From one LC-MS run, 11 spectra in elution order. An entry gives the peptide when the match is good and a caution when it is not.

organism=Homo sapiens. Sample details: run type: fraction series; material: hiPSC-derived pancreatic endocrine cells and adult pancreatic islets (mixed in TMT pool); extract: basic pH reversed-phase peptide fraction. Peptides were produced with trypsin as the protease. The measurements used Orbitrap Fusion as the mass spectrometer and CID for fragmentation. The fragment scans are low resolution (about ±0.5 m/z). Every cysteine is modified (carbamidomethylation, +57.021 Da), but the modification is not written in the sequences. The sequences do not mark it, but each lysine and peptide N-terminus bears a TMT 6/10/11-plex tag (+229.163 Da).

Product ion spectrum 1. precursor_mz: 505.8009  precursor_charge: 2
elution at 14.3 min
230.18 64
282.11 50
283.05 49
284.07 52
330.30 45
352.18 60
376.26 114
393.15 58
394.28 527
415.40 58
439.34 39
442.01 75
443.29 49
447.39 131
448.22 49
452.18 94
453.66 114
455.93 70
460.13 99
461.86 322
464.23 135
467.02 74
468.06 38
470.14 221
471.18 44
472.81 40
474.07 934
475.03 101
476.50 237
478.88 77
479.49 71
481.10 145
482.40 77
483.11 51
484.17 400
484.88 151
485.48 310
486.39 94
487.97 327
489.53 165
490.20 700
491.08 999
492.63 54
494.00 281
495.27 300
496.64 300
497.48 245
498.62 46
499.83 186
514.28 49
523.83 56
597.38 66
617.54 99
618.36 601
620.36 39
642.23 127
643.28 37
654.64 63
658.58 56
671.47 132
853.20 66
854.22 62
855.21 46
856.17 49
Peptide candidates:
1. GGAVQPPR (confidence 0.90)
Assigned peaks:
230.18 64 ?
282.11 50 ?
283.05 49 ?
284.07 52 ?
330.30 45 ?
352.18 60 y3-NH3
376.26 114 ?
393.15 58 ?
394.28 527 ?
415.40 58 b3
439.34 39 ?
442.01 75 ?
443.29 49 ?
447.39 131 ?
448.22 49 ?
452.18 94 ?
453.66 114 ?
455.93 70 ?
460.13 99 ?
461.86 322 ?
464.23 135 ?
467.02 74 ?
468.06 38 ?
470.14 221 ?
471.18 44 ?
472.81 40 ?
474.07 934 ?
475.03 101 ?
476.50 237 ?
478.88 77 ?
479.49 71 ?
481.10 145 ?
482.40 77 ?
483.11 51 ?
484.17 400 ?
484.88 151 ?
485.48 310 ?
486.39 94 ?
487.97 327 ?
489.53 165 ?
490.20 700 ?
491.08 999 ?
492.63 54 ?
494.00 281 ?
495.27 300 ?
496.64 300 precursor-H2O^2
497.48 245 ?
498.62 46 ?
499.83 186 ?
514.28 49 b4
523.83 56 ?
597.38 66 ?
617.54 99 ?
618.36 601 ?
620.36 39 ?
642.23 127 b5
643.28 37 b5 isotope
654.64 63 ?
658.58 56 ?
671.47 132 ?
853.20 66 ?
854.22 62 ?
855.21 46 ?
856.17 49 ?

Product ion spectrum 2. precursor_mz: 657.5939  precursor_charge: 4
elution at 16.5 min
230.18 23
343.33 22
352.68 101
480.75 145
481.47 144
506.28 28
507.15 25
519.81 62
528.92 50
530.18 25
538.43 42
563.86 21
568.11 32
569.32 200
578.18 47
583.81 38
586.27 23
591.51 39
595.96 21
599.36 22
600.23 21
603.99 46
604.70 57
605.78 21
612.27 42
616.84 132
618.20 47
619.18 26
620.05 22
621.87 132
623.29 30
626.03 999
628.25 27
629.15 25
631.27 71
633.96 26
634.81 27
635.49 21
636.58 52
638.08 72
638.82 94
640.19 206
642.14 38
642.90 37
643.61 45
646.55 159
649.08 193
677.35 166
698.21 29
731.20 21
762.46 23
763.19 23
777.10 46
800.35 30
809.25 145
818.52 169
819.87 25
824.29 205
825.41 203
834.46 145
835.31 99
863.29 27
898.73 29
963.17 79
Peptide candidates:
1. LQQQQRPEDAEDGAEGGGKR (confidence 0.99)
Assigned peaks:
230.18 23 ?
343.33 22 b1
352.68 101 y5^2
480.75 145 y8^2
481.47 144 ?
506.28 28 ?
507.15 25 ?
519.81 62 ?
528.92 50 ?
530.18 25 ?
538.43 42 ?
563.86 21 ?
568.11 32 ?
569.32 200 ?
578.18 47 ?
583.81 38 ?
586.27 23 ?
591.51 39 ?
595.96 21 ?
599.36 22 b3
600.23 21 ?
603.99 46 ?
604.70 57 ?
605.78 21 ?
612.27 42 ?
616.84 132 ?
618.20 47 ?
619.18 26 ?
620.05 22 ?
621.87 132 ?
623.29 30 ?
626.03 999 ?
628.25 27 ?
629.15 25 ?
631.27 71 ?
633.96 26 ?
634.81 27 ?
635.49 21 ?
636.58 52 ?
638.08 72 ?
638.82 94 y11^2
640.19 206 ?
642.14 38 ?
642.90 37 ?
643.61 45 ?
646.55 159 y4
649.08 193 ?
677.35 166 y17^3 or b9^2
698.21 29 ?
731.20 21 ?
762.46 23 ?
763.19 23 ?
777.10 46 ?
800.35 30 ?
809.25 145 y14^2
818.52 169 b19^3
819.87 25 ?
824.29 205 ?
825.41 203 ?
834.46 145 b12^2
835.31 99 ?
863.29 27 ?
898.73 29 ?
963.17 79 ?

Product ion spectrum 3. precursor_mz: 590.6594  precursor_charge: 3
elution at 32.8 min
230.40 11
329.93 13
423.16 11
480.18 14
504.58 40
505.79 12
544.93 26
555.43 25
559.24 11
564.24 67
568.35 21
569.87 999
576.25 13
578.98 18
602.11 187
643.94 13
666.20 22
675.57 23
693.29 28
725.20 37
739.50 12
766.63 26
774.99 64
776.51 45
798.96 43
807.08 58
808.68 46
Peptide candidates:
1. VKGTNEDM[+15.9949]VFR (confidence 0.90)
Assigned peaks:
230.40 11 ?
329.93 13 ?
423.16 11 ?
480.18 14 ?
504.58 40 ?
505.79 12 ?
544.93 26 ?
555.43 25 ?
559.24 11 ?
564.24 67 ?
568.35 21 y4
569.87 999 ?
576.25 13 ?
578.98 18 ?
602.11 187 b7^2
643.94 13 ?
666.20 22 ?
675.57 23 b8^2
693.29 28 ?
725.20 37 b9^2
739.50 12 ?
766.63 26 ?
774.99 64 ?
776.51 45 ?
798.96 43 ?
807.08 58 ?
808.68 46 ?

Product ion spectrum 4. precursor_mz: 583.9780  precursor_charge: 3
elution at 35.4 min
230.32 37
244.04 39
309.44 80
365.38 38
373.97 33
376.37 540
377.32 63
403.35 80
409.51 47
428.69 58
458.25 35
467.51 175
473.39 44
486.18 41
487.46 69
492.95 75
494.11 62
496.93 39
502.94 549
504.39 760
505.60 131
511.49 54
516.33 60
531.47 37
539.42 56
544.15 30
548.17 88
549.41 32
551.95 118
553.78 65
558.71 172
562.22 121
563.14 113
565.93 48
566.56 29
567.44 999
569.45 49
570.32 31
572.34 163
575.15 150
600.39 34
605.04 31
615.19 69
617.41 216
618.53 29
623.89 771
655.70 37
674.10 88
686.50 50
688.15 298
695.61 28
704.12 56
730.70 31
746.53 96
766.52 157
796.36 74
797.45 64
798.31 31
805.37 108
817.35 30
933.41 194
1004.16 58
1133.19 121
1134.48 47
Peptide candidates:
1. QNSDMQAELQK (confidence 0.99)
Assigned peaks:
230.32 37 ?
244.04 39 ?
309.44 80 y3^2
365.38 38 ?
373.97 33 ?
376.37 540 y1
377.32 63 y1 isotope
403.35 80 b5^2
409.51 47 y5^2
428.69 58 ?
458.25 35 ?
467.51 175 b6^2
473.39 44 y6^2
486.18 41 ?
487.46 69 ?
492.95 75 ?
494.11 62 ?
496.93 39 ?
502.94 549 b7^2
504.39 760 y2
505.60 131 ?
511.49 54 ?
516.33 60 ?
531.47 37 ?
539.42 56 ?
544.15 30 ?
548.17 88 ?
549.41 32 ?
551.95 118 ?
553.78 65 ?
558.71 172 b8-H2O^2 or b8-NH3^2
562.22 121 ?
563.14 113 ?
565.93 48 ?
566.56 29 ?
567.44 999 b8^2
569.45 49 ?
570.32 31 ?
572.34 163 ?
575.15 150 ?
600.39 34 y3-NH3
605.04 31 ?
615.19 69 ?
617.41 216 y3
618.53 29 y3 isotope
623.89 771 b9^2
655.70 37 ?
674.10 88 b4
686.50 50 ?
688.15 298 b10^2 or y10-H2O^2
695.61 28 ?
704.12 56 ?
730.70 31 ?
746.53 96 y4
766.52 157 ?
796.36 74 ?
797.45 64 ?
798.31 31 ?
805.37 108 b5
817.35 30 y5
933.41 194 b6
1004.16 58 ?
1133.19 121 ?
1134.48 47 ?

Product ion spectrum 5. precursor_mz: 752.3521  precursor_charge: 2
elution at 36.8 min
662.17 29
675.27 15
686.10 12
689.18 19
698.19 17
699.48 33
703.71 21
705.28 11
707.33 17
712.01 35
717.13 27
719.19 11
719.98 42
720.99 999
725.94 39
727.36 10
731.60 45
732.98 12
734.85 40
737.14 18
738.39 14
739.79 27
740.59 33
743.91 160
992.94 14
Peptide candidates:
1. INM[+15.9949]YCELCR (confidence 0.60)
Assigned peaks: none made

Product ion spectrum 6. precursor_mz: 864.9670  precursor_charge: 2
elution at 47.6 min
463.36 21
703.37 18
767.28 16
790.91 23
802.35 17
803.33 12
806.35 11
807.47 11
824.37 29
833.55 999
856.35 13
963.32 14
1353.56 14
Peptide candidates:
1. M[+15.9949]SSSEVGPFVSK (confidence 0.90)
Assigned peaks:
463.36 21 y2
703.37 18 ?
767.28 16 b5
790.91 23 ?
802.35 17 ?
803.33 12 ?
806.35 11 y5
807.47 11 ?
824.37 29 ?
833.55 999 ?
856.35 13 ?
963.32 14 ?
1353.56 14 b11

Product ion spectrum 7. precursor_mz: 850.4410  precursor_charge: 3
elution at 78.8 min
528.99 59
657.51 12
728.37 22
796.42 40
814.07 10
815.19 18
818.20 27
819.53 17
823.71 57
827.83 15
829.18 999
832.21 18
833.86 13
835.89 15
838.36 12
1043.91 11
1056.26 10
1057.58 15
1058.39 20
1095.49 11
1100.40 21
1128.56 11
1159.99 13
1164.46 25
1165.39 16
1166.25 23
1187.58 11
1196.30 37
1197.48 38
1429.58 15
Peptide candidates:
1. GLVTVKPCYNYCSNIM[+15.9949]R (confidence 0.90)
Assigned peaks:
528.99 59 ?
657.51 12 ?
728.37 22 ?
796.42 40 y6
814.07 10 ?
815.19 18 ?
818.20 27 ?
819.53 17 ?
823.71 57 ?
827.83 15 ?
829.18 999 ?
832.21 18 ?
833.86 13 ?
835.89 15 ?
838.36 12 ?
1043.91 11 ?
1056.26 10 ?
1057.58 15 ?
1058.39 20 b14^2
1095.49 11 ?
1100.40 21 ?
1128.56 11 ?
1159.99 13 ?
1164.46 25 ?
1165.39 16 ?
1166.25 23 ?
1187.58 11 ?
1196.30 37 ?
1197.48 38 ?
1429.58 15 ?

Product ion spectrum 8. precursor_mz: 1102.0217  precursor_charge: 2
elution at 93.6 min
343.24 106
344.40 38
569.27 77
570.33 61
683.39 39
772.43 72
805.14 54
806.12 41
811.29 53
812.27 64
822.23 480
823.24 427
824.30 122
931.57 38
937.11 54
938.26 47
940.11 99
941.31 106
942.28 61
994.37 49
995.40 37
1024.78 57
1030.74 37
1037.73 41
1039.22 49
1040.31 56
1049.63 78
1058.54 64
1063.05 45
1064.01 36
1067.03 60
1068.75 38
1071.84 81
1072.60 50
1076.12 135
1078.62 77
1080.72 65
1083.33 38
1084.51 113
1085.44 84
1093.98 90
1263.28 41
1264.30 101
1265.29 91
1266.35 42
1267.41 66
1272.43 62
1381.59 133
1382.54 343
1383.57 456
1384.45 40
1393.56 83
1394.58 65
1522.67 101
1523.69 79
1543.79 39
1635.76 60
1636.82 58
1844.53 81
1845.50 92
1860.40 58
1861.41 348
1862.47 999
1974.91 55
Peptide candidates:
1. LPEIEEYYDGNTSSNSR (confidence 0.90)
Assigned peaks:
343.24 106 b1
344.40 38 ?
569.27 77 b3
570.33 61 ?
683.39 39 ?
772.43 72 ?
805.14 54 y8-NH3
806.12 41 ?
811.29 53 b5
812.27 64 ?
822.23 480 y8
823.24 427 ?
824.30 122 ?
931.57 38 ?
937.11 54 ?
938.26 47 ?
940.11 99 b6
941.31 106 ?
942.28 61 ?
994.37 49 ?
995.40 37 ?
1024.78 57 ?
1030.74 37 ?
1037.73 41 ?
1039.22 49 ?
1040.31 56 ?
1049.63 78 ?
1058.54 64 ?
1063.05 45 ?
1064.01 36 ?
1067.03 60 ?
1068.75 38 ?
1071.84 81 ?
1072.60 50 ?
1076.12 135 ?
1078.62 77 ?
1080.72 65 ?
1083.33 38 y10-NH3
1084.51 113 ?
1085.44 84 ?
1093.98 90 precursor-NH3^2
1263.28 41 y11
1264.30 101 ?
1265.29 91 ?
1266.35 42 ?
1267.41 66 ?
1272.43 62 ?
1381.59 133 b9
1382.54 343 ?
1383.57 456 ?
1384.45 40 ?
1393.56 83 ?
1394.58 65 ?
1522.67 101 ?
1523.69 79 ?
1543.79 39 ?
1635.76 60 b12-H2O
1636.82 58 b12-H2O isotope
1844.53 81 ?
1845.50 92 ?
1860.40 58 ?
1861.41 348 ?
1862.47 999 ?
1974.91 55 ?

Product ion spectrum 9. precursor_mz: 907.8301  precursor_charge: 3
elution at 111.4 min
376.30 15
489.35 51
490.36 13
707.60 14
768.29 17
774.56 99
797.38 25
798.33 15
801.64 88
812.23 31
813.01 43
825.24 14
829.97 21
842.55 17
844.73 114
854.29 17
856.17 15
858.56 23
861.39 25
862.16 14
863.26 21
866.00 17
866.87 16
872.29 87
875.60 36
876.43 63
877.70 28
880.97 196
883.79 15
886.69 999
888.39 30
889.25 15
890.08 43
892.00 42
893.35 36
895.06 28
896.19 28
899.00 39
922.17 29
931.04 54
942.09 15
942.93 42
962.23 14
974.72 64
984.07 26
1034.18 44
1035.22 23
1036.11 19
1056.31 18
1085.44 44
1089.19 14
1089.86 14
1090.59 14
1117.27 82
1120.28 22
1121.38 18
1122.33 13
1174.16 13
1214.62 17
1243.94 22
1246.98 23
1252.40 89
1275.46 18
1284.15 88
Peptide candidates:
1. SGDLGDMEPLKGTTPLM[+15.9949]QK (confidence 0.99)
Assigned peaks:
376.30 15 ?
489.35 51 b3
490.36 13 b3 isotope
707.60 14 ?
768.29 17 ?
774.56 99 b6
797.38 25 ?
798.33 15 ?
801.64 88 b11^2
812.23 31 ?
813.01 43 ?
825.24 14 ?
829.97 21 b12^2
842.55 17 ?
844.73 114 y11^2
854.29 17 ?
856.17 15 ?
858.56 23 ?
861.39 25 y5
862.16 14 ?
863.26 21 ?
866.00 17 ?
866.87 16 ?
872.29 87 ?
875.60 36 ?
876.43 63 ?
877.70 28 ?
880.97 196 b13^2
883.79 15 ?
886.69 999 ?
888.39 30 ?
889.25 15 ?
890.08 43 ?
892.00 42 ?
893.35 36 ?
895.06 28 ?
896.19 28 ?
899.00 39 ?
922.17 29 b14-H2O^2
931.04 54 b14^2
942.09 15 ?
942.93 42 ?
962.23 14 ?
974.72 64 y13^2
984.07 26 ?
1034.18 44 ?
1035.22 23 ?
1036.11 19 ?
1056.31 18 ?
1085.44 44 ?
1089.19 14 ?
1089.86 14 ?
1090.59 14 ?
1117.27 82 y16^2
1120.28 22 ?
1121.38 18 ?
1122.33 13 ?
1174.16 13 ?
1214.62 17 ?
1243.94 22 ?
1246.98 23 ?
1252.40 89 ?
1275.46 18 ?
1284.15 88 ?

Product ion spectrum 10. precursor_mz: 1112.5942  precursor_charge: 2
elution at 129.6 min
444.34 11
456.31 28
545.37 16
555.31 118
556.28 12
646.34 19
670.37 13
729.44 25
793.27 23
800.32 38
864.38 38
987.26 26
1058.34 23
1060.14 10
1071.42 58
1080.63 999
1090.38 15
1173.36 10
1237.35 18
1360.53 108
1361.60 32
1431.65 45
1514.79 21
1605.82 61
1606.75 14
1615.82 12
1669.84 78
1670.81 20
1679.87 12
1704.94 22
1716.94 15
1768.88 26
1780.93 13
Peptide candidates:
1. TLTTM[+15.9949]APYLSTEDVPLAR (confidence 0.99)
Assigned peaks:
444.34 11 ?
456.31 28 y4
545.37 16 b3
555.31 118 y5
556.28 12 y5 isotope
646.34 19 b4
670.37 13 y6
729.44 25 ?
793.27 23 b5
800.32 38 ?
864.38 38 b6
987.26 26 y9
1058.34 23 ?
1060.14 10 ?
1071.42 58 ?
1080.63 999 ?
1090.38 15 ?
1173.36 10 ?
1237.35 18 ?
1360.53 108 y12
1361.60 32 y12 isotope
1431.65 45 y13
1514.79 21 ?
1605.82 61 ?
1606.75 14 ?
1615.82 12 ?
1669.84 78 b13
1670.81 20 b13 isotope
1679.87 12 ?
1704.94 22 ?
1716.94 15 ?
1768.88 26 b14
1780.93 13 ?

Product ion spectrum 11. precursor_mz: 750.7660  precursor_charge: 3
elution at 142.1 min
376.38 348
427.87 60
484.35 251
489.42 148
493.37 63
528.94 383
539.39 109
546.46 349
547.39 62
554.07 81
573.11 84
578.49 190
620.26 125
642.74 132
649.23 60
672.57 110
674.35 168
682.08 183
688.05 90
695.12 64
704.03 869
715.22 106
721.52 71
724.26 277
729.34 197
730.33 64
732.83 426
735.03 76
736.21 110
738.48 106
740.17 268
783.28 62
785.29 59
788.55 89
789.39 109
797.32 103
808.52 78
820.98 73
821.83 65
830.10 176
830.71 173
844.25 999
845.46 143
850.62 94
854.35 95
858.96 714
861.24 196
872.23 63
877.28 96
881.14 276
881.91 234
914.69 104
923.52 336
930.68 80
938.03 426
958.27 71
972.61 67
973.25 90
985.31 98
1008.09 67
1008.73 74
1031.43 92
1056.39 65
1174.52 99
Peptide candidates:
1. SADNQVPPPVSAALQGIK (confidence 0.90)
Assigned peaks:
376.38 348 y1
427.87 60 ?
484.35 251 ?
489.42 148 y2
493.37 63 ?
528.94 383 ?
539.39 109 ?
546.46 349 y3
547.39 62 y3 isotope
554.07 81 ?
573.11 84 ?
578.49 190 ?
620.26 125 ?
642.74 132 ?
649.23 60 ?
672.57 110 ?
674.35 168 y4
682.08 183 ?
688.05 90 b12-H2O^2
695.12 64 y12-H2O^2
704.03 869 y12^2
715.22 106 ?
721.52 71 ?
724.26 277 ?
729.34 197 ?
730.33 64 ?
732.83 426 b13^2
735.03 76 ?
736.21 110 ?
738.48 106 ?
740.17 268 ?
783.28 62 ?
785.29 59 ?
788.55 89 ?
789.39 109 b14^2
797.32 103 ?
808.52 78 y14-H2O^2
820.98 73 ?
821.83 65 ?
830.10 176 ?
830.71 173 ?
844.25 999 b15-H2O^2 or b6
845.46 143 ?
850.62 94 ?
854.35 95 ?
858.96 714 y6
861.24 196 ?
872.23 63 ?
877.28 96 ?
881.14 276 ?
881.91 234 ?
914.69 104 ?
923.52 336 ?
930.68 80 ?
938.03 426 b17^2
958.27 71 ?
972.61 67 ?
973.25 90 ?
985.31 98 ?
1008.09 67 ?
1008.73 74 ?
1031.43 92 ?
1056.39 65 ?
1174.52 99 ?